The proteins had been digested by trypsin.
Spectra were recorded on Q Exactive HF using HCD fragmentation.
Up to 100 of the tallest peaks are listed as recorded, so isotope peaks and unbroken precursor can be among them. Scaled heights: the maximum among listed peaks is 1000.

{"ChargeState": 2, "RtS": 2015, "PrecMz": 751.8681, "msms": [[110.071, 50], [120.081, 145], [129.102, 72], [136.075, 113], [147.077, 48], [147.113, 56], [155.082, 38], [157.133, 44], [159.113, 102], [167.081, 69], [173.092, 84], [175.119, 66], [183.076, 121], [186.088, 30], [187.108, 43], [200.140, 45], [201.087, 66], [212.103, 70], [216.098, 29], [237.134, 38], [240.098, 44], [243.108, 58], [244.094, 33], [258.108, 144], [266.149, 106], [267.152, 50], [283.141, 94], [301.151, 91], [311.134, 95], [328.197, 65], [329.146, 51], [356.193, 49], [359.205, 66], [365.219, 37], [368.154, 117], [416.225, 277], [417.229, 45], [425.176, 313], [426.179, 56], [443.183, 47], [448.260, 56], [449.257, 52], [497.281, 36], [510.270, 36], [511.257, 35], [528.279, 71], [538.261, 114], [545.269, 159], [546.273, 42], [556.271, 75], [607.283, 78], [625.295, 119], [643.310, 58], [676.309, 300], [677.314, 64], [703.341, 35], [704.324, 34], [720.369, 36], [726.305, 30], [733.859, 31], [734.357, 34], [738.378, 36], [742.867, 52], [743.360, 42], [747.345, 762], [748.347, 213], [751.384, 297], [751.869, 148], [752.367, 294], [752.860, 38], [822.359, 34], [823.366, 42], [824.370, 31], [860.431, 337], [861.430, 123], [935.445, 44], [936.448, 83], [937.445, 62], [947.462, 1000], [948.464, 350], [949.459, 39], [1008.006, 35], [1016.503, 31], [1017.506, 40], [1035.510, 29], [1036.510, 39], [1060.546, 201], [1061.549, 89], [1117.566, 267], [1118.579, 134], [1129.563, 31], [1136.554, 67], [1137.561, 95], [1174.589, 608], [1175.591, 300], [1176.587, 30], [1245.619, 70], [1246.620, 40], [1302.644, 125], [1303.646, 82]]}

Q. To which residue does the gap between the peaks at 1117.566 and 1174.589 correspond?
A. The two peaks differ by 57.023; this matches glycine (G), residue mass 57.021.

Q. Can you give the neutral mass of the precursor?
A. In daltons, 1501.722, from (m/z − 1.00728) × 2.

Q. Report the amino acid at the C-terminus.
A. R = arginine.

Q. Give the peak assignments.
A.
ion	m/z
int. GP	155.082
a2	173.092
y1	175.119
b2-H2O	183.076
int. GAG	186.088
b2	201.087
b3-H2O	240.098
int. GAGG	243.108
b3	258.108
a4	301.151
b4-H2O	311.134
b4	329.146
y3	359.205
b5-H2O	368.154
y4	416.225
y4 13C	417.229
b6-H2O	425.176
b6-H2O 13C	426.179
b6	443.183
a7	528.279
b7-H2O	538.261
y5	545.269
y5 13C	546.273
b7	556.271
b8-H2O	625.295
b8	643.310
y6	676.309
y6 13C	677.314
b9-H2O	738.378
precursor-H2O²⁺	742.867
y7	747.345
y7 13C	748.347
precursor²⁺	751.869
y8	860.431
y8 13C	861.430
y9	947.462
y9 13C	948.464
y9 13C2	949.459
y10	1060.546
y10 13C	1061.549
y11	1117.566
y11 13C	1118.579
y12	1174.589
y12 13C	1175.591
y12 13C2	1176.587
y13	1245.619
y13 13C	1246.620
y14	1302.644
y14 13C	1303.646

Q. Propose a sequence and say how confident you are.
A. EAGAGGLSIAMEGPSR
Confidence: confident

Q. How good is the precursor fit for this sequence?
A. Calculated m/z 751.8670 implies an error of +1.4 ppm.

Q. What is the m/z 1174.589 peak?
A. That peak, m/z 1174.589, is y12: the last 12 residues (GGLSIAMEGPSR), charge 1+.